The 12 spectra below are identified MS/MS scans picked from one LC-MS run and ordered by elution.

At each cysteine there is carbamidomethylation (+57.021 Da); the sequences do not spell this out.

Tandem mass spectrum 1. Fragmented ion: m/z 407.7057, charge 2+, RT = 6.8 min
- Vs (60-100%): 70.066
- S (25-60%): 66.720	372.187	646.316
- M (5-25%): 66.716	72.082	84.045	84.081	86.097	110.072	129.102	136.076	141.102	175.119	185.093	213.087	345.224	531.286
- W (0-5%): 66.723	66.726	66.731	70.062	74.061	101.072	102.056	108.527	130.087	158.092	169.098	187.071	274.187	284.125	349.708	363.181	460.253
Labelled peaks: {"175.12": "y1 +R", "274.19": "y2 +V", "345.22": "y3 +A", "460.25": "y4 +D", "531.29": "y5 +A", "646.32": "y6 +D", "372.19": "y7 2+ +P", "169.10": "b2 +AP", "284.13": "b3 +D", "158.09": "y1-NH3", "363.18": "y7-H2O 2+", "141.10": "a2", "185.09": "int PD-CO", "187.07": "int DA", "213.09": "int PD", "70.07": "P immonium", "72.08": "V immonium"}
Match: APDADAVR
Certainty: near certain, 99%
Modified residues: none
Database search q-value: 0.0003
Source protein: DUF2914 domain-containing protein (MXAN_0703, Q1DEF2)
Organism: Myxococcus xanthus
Order taken from the database: none

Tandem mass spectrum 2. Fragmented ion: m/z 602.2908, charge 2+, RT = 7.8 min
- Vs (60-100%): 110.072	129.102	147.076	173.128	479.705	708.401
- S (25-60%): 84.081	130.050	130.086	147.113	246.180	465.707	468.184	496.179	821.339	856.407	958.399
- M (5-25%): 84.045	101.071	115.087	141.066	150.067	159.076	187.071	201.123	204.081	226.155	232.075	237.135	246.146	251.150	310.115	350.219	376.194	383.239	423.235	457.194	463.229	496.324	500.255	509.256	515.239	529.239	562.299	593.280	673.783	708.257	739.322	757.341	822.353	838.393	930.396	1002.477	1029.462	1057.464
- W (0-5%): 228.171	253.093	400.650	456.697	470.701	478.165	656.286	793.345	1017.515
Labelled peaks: {"147.11": "y1 +K", "246.18": "y2 +V", "383.24": "y3 +H", "496.32": "y4 +I", "708.40": "y6 +PD", "423.24": "y7 2+ +H", "1017.52": "y9 +GD", "509.26": "y9 2+", "187.07": "b2 +GE", "496.18": "b5 +GDH", "708.26": "b7 +PD", "821.34": "b8 +I", "958.40": "b9 +H", "479.71": "b9 2+", "1057.46": "b10 +V", "529.24": "b10 2+", "129.10": "y1-H2O", "130.09": "y1-NH3", "228.17": "y2-H2O", "500.26": "y9-H2O 2+", "478.17": "b5-H2O", "470.70": "b9-H2O 2+", "159.08": "a2", "468.18": "a5", "793.35": "a8", "593.28": "parent-H2O 2+", "237.14": "int HV", "251.15": "int IH", "253.09": "int DH", "310.12": "int GDH", "350.22": "int IHV", "463.23": "int HPDI", "562.30": "int PDIHV", "84.05": "E-H2O immonium", "84.08": "K-NH3 immonium", "110.07": "H immonium"}
Match: GEGDHPDIHVK
Certainty: near certain, 99%
Modified residues: none
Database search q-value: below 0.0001
Source protein: succinate dehydrogenase (sdhA, Q1D6J1)
Organism: Myxococcus xanthus
Order taken from the database: G1-E2, G3-D4, P6-D7

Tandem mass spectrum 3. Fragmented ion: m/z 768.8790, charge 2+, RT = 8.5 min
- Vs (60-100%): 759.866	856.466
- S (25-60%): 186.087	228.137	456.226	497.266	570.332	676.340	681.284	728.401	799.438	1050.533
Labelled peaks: {"570.33": "y5", "728.40": "y7 +GT", "799.44": "y8 +A", "856.47": "y9 +G", "497.27": "y10 2+ +H", "1050.53": "y11 +G", "676.34": "y14 2+ +AET", "186.09": "b2 +AN", "681.28": "b7", "759.87": "parent-H2O 2+"}
Match: ANAETGHGAGTPLNAR
Certainty: very likely, 90%
Modified residues: none
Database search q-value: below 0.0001
Source protein: prolyl oligopeptidase (MXAN_3129, Q1D7P1)
Organism: Myxococcus xanthus
Order taken from the database: A1-N2, A3-T5, G10-T11, P12-R16

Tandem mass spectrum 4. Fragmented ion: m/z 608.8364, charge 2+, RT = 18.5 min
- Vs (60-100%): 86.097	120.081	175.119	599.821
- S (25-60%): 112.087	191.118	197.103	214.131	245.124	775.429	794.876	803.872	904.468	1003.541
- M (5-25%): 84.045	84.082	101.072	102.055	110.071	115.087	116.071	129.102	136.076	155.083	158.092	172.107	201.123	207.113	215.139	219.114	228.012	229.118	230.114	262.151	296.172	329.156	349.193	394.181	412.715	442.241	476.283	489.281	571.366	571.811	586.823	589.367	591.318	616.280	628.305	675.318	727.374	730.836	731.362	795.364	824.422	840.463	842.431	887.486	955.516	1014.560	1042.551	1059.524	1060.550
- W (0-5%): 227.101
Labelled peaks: {"175.12": "y1 +R", "262.15": "y2 +S", "476.28": "y4 +TL", "589.37": "y5 +L", "775.43": "y7 +GE", "904.47": "y8 +E", "1003.54": "y9 +V", "214.13": "b2 +GR", "442.24": "b4 +VE", "628.31": "b6 +GE", "842.43": "b8 +LT", "955.52": "b9 +L", "1042.55": "b10 +S", "158.09": "y1-NH3", "245.12": "y2-NH3", "571.81": "y10-NH3 2+", "197.10": "b2-NH3", "296.17": "b3-NH3", "824.42": "b8-H2O", "412.72": "b8-H2O 2+", "1014.56": "a10", "201.12": "int LS", "215.14": "int LT", "229.12": "int VE", "84.05": "E-H2O immonium", "86.10": "L/I immonium", "102.06": "E immonium", "112.09": "R-NH3 immonium"}
Match: GRVEGELTLSR
Certainty: near certain, 99%
Modified residues: none
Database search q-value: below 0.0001
Source protein: Bactofilin BacP (bacP, Q1D3H2)
Organism: Myxococcus xanthus
Order taken from the database: G1-R2, G5-E6

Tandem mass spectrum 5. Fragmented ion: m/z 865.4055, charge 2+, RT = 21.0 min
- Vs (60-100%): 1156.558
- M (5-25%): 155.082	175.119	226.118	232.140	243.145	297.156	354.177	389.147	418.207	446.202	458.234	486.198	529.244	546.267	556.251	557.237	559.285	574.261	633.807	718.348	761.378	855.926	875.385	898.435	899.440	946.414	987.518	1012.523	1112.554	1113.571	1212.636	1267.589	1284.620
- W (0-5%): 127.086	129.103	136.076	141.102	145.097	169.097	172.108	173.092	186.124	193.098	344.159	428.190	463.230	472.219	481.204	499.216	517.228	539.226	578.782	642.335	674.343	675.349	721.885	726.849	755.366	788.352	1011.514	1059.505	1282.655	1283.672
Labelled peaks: {"175.12": "y1 +R", "232.14": "y2 +G", "458.23": "y4 +PE", "559.29": "y5 +T", "788.35": "y7 +ND", "875.39": "y8 +S", "946.41": "y9 +A", "1059.51": "y10 +I", "1156.56": "y11 +P", "578.78": "y11 2+", "1284.62": "y12 +Q", "726.85": "y14 2+ +PA", "755.37": "y15 2+ +G", "446.20": "b5", "574.26": "b6 +Q", "344.16": "y3-NH3", "1267.59": "y12-NH3", "633.81": "y12-H2O 2+", "718.35": "y14-NH3 2+", "428.19": "b5-H2O", "556.25": "b6-H2O", "557.24": "b6-NH3", "193.10": "a2", "418.21": "a5", "546.27": "a6", "127.09": "int GP-CO", "141.10": "int PA-CO", "155.08": "int GP", "169.10": "int PA", "226.12": "int QP", "297.16": "int PAQ", "354.18": "int GPAQ", "136.08": "Y immonium"}
Match: GYGPAQPIASNDTPEGR
Certainty: very likely, 90%
Modified residues: none
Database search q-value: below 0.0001
Source protein: OmpA domain protein (MXAN_6246, Q1CYZ8)
Organism: Myxococcus xanthus
Order taken from the database: G1-Y2, P4-A5, N11-D12, P14-E15

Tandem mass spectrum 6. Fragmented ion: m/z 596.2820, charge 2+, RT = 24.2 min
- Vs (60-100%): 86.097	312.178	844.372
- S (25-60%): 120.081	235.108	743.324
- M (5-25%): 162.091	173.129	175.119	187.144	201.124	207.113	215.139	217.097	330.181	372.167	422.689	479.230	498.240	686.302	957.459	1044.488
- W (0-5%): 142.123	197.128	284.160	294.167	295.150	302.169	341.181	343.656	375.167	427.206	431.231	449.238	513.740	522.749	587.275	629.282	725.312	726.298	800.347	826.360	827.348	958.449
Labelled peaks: {"175.12": "y1 +R", "312.18": "y2 +H", "427.21": "y3 +D", "498.24": "y4 +A", "629.28": "y5 +M", "686.30": "y6 +G", "343.66": "y6 2+", "743.32": "y7 +G", "372.17": "y7 2+", "844.37": "y8 +T", "422.69": "y8 2+", "957.46": "y9 +I", "479.23": "y9 2+", "1044.49": "y10 +S", "522.75": "y10 2+", "235.11": "b2 +FS", "449.24": "b4 +IT", "294.17": "y2-H2O", "295.15": "y2-NH3", "725.31": "y7-H2O", "726.30": "y7-NH3", "826.36": "y8-H2O", "827.35": "y8-NH3", "513.74": "y10-H2O 2+", "217.10": "b2-H2O", "330.18": "b3-H2O", "431.23": "b4-H2O", "207.11": "a2", "587.28": "parent-H2O 2+", "173.13": "int SI-CO", "187.14": "int IT-CO", "197.13": "int IT-H2O", "201.12": "int SI", "215.14": "int IT", "284.16": "int SIT-H2O", "302.17": "int SIT", "86.10": "L/I immonium", "120.08": "F immonium"}
Match: FSITGGMADHR
Certainty: near certain, 99%
Modified residues: none
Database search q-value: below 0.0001
Source protein: Molybdopterin oxidoreductase, iron-sulfur binding subunit (MXAN_6079, Q1CZF9)
Organism: Myxococcus xanthus
Order taken from the database: none

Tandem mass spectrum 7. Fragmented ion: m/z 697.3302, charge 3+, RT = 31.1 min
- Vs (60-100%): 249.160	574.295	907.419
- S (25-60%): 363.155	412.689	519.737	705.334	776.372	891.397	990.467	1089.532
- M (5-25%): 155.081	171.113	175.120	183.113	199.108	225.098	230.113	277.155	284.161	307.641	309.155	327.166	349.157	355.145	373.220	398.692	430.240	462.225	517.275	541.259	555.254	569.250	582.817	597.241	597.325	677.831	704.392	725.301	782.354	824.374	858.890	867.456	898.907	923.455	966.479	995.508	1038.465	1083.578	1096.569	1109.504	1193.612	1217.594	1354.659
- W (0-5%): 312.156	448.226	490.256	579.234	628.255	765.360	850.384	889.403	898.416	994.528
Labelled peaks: {"175.12": "y1 +R", "373.22": "y3 +PT", "430.24": "y4 +G", "517.28": "y5 +S", "574.30": "y6 +G", "705.33": "y7 +M", "776.37": "y8 +A", "891.40": "y9 +D", "990.47": "y10 +V", "1089.53": "y11 +V", "1217.59": "y12 +Q", "1354.66": "y13 +H", "677.83": "y13 2+", "858.89": "y17 2+", "907.42": "y18 2+ +P", "277.16": "b2 +LY", "898.42": "y18-H2O 2+", "850.38": "b17-H2O 2+", "898.91": "b18-H2O 2+", "249.16": "a2", "155.08": "int PG", "171.11": "int PT-CO", "199.11": "int PT", "225.10": "int SH", "597.24": "int PGMSSH"}
Match: LYPGMSSHQVVDAMGSGPTR
Certainty: near certain, 99%
Modified residues: none
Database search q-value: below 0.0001
Source protein: Lipoprotein (MXAN_4425, Q1D427)
Organism: Myxococcus xanthus
Order taken from the database: L1-Y2, G4-S7, P18-T19

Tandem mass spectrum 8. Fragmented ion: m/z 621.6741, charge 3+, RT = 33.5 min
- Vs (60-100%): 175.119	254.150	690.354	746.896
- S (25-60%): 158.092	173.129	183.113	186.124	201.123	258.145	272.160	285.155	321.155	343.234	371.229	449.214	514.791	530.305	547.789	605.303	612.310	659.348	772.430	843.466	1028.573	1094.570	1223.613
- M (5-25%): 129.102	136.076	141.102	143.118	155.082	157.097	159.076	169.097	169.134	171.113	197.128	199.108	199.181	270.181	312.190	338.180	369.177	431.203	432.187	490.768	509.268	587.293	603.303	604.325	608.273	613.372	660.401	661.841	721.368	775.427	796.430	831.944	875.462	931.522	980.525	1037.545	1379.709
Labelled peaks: {"175.12": "y1 +R", "530.31": "y5", "659.35": "y6 +E", "772.43": "y7 +I", "843.47": "y8 +A", "980.53": "y9 +H", "490.77": "y9 2+", "1037.55": "y10 +G", "1094.57": "y11 +G", "547.79": "y11 2+", "1223.61": "y12 +E", "612.31": "y12 2+", "661.84": "y13 2+ +V", "1379.71": "y14 +G", "690.35": "y14 2+", "746.90": "y15 2+ +L", "796.43": "y16 2+ +V", "831.94": "y17 2+ +A", "875.46": "y18 2+ +S", "201.12": "b2 +LS", "272.16": "b3 +A", "371.23": "b4 +V", "158.09": "y1-NH3", "603.30": "y12-H2O 2+", "183.11": "b2-H2O", "254.15": "b3-H2O", "173.13": "a2", "343.23": "a4", "129.10": "int GV-CO", "143.12": "int AV-CO", "157.10": "int GV", "159.08": "int SA", "171.11": "int AV", "258.15": "int SAV", "270.18": "int VLG", "285.16": "int GQV"}
Match: LSAVLGVEGGHAIEGQVAR
Certainty: near certain, 99%
Modified residues: none
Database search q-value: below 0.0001
Source protein: Peptidase, M19 (Membrane dipeptidase) family (MXAN_3273, Q1D7A1)
Organism: Myxococcus xanthus
Order taken from the database: G15-A18

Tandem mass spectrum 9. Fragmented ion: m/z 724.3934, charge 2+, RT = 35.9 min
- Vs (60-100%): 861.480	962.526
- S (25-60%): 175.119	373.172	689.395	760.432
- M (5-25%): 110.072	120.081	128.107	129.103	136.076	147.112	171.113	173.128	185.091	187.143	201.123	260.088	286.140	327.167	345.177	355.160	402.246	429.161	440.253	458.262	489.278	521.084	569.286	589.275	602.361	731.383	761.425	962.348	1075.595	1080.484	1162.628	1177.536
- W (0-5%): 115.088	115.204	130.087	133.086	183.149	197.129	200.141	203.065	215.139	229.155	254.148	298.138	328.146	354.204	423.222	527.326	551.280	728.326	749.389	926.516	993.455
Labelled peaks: {"175.12": "y1 +R", "402.25": "y4 +GAV", "489.28": "y5 +S", "602.36": "y6 +L", "689.40": "y7 +S", "760.43": "y8 +A", "861.48": "y9 +T", "962.53": "y10 +T", "171.11": "b2 +LG", "286.14": "b3 +D", "373.17": "b4 +S", "355.16": "b4-H2O", "345.18": "a4", "173.13": "int SL-CO", "187.14": "int LT-CO", "197.13": "int LT-H2O", "201.12": "int SL", "203.07": "int DS", "215.14": "int LT", "260.09": "int GDS"}
Match: LGDSLTTASLSGAVR
Certainty: near certain, 99%
Modified residues: none
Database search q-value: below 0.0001
Source protein: Bacterial surface antigen (D15) domain-containing protein (MXAN_6040, Q1CZJ8)
Organism: Myxococcus xanthus
Order taken from the database: L1-G2, G12-V14

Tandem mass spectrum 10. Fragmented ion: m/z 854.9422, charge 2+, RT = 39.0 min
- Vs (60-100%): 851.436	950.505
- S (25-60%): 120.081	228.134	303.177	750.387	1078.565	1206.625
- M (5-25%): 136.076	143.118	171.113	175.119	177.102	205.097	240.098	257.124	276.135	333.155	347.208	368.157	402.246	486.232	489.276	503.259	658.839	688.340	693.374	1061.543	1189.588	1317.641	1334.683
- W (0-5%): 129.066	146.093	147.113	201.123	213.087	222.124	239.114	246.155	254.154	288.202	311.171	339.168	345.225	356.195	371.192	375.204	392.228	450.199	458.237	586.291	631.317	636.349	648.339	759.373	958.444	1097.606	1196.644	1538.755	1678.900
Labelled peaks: {"175.12": "y1 +R", "246.16": "y2 +A", "303.18": "y3 +G", "402.25": "y4 +V", "489.28": "y5 +S", "636.35": "y6 +F", "693.37": "y7 +G", "750.39": "y8 +G", "851.44": "y9 +T", "950.51": "y10 +V", "1078.57": "y11 +Q", "1206.63": "y12 +Q", "1334.68": "y13 +Q", "1538.76": "y15 +GF", "171.11": "b2 +AV", "228.13": "b3 +G", "375.20": "b4 +F", "503.26": "b5 +Q", "631.32": "b6 +Q", "759.37": "b7 +Q", "1061.54": "y11-NH3", "1189.59": "y12-NH3", "1317.64": "y13-NH3", "658.84": "y13-H2O 2+", "486.23": "b5-NH3", "143.12": "a2", "347.21": "a4", "129.07": "int GA", "177.10": "int GF-CO", "201.12": "int VT", "205.10": "int GF", "257.12": "int QQ", "276.14": "int FQ", "333.16": "int GFQ", "356.20": "int QQV", "120.08": "F immonium"}
Match: AVGFQQQVTGGFSVGAR
Certainty: near certain, 99%
Modified residues: none
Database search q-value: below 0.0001
Source protein: Flagellar motor protein (MXAN_4440, Q1D412)
Organism: Myxococcus xanthus
Order taken from the database: A1-V2

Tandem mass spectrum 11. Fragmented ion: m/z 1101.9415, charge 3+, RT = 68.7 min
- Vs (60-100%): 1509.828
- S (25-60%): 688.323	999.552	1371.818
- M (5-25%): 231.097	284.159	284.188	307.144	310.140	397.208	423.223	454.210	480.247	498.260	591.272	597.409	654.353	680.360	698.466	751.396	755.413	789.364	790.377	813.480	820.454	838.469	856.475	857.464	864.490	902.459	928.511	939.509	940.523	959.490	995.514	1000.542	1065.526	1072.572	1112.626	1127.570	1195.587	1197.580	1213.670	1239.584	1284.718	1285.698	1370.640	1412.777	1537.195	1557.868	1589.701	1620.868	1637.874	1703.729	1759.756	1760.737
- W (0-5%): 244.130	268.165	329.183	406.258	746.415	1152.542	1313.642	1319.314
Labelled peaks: {"597.41": "y5", "698.47": "y6 +T", "813.48": "y7 +D", "928.51": "y8 +D", "999.55": "y9 +A", "1112.63": "y10 +L", "1213.67": "y11 +T", "1284.72": "y12 +A", "1412.78": "y14 +GA", "1509.83": "y15 +P", "755.41": "y15 2+", "1637.87": "y16 +Q", "856.48": "b9", "746.42": "y15-H2O 2+", "1620.87": "y16-NH3", "838.47": "b9-H2O", "244.13": "int AAT", "329.18": "int SIQ", "397.21": "int PGEL", "498.26": "int PGELT"}
Match: VLLAEGTTAPGELTLSIQPGAATLADDTPLLVR
Certainty: very likely, 90%
Modified residues: none
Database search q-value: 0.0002
Source protein: Lipoprotein (MXAN_0822, Q1DE38)
Organism: Myxococcus xanthus
Order taken from the database: V1-A9, P10-I17, G20-A21, P29-R33

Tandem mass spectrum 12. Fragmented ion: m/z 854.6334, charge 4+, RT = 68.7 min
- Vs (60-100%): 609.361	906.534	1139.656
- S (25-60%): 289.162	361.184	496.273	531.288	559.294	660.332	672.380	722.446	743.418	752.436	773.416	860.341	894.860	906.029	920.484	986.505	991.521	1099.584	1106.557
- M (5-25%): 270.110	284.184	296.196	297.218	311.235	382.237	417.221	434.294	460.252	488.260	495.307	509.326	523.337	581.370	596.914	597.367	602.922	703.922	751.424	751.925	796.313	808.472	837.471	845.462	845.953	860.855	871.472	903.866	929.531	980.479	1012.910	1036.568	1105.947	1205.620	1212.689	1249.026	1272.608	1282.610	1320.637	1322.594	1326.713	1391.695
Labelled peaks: {"361.18": "y3 +GER", "460.25": "y4 +V", "531.29": "y5 +A", "660.33": "y6 +E", "773.42": "y7 +L", "920.48": "y8 +F", "991.52": "y9 +A", "496.27": "y9 2+", "1106.56": "y10 +D", "1205.62": "y11 +V", "1320.64": "y12 +D", "1391.70": "y13 +A", "796.31": "b14 2+", "860.34": "b15 2+ +Q", "903.87": "b16 2+ +S", "602.92": "b16 3+", "1012.91": "b18 2+ +FA", "1105.95": "b20 2+ +AD", "894.86": "b16-H2O 2+"}
Match: GHGDSTRPACCYTQQSFAADVDAFLEAVGER
Certainty: very likely, 90%
Modified residues: only the fixed ones
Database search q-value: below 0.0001
Source protein: Hydrolase, alpha/beta fold family (MXAN_0201, Q1DFU0)
Organism: Myxococcus xanthus
Order taken from the database: G1-Q14, F17-A18, G29-R31

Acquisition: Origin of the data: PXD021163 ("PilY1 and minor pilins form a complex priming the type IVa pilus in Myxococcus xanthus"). organism=Myxococcus xanthus DK 1622. Recorded for this sample: strain: DK1622 derivative. Proteins were digested with trypsin. Measured on Q Exactive.